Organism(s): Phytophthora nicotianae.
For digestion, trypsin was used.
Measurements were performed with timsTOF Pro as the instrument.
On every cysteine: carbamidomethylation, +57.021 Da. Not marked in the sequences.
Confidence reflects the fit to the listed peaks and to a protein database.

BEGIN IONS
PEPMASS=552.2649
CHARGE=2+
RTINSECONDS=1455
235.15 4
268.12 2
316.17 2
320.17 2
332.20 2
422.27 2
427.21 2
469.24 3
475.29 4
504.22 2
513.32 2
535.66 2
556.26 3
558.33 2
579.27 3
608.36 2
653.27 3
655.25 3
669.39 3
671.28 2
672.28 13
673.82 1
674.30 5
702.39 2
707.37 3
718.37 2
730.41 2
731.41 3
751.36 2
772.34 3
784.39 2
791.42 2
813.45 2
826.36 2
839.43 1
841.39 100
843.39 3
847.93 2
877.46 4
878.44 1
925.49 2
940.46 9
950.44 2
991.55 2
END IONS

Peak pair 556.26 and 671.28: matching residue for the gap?
Difference 115.02, in line with aspartate (D) (residue mass 115.03).

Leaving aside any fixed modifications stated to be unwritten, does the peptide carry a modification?
No modifications to list.

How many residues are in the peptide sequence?
Residue count: 9.

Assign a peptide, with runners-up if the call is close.
YVGLDSMYR
Chance of being right: 99%

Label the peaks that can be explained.
y4+ 556.26 | y5+ 671.28 | y7+ 841.39 | y8+ 940.46 | y5-H2O+ 653.27 | a2+ 235.15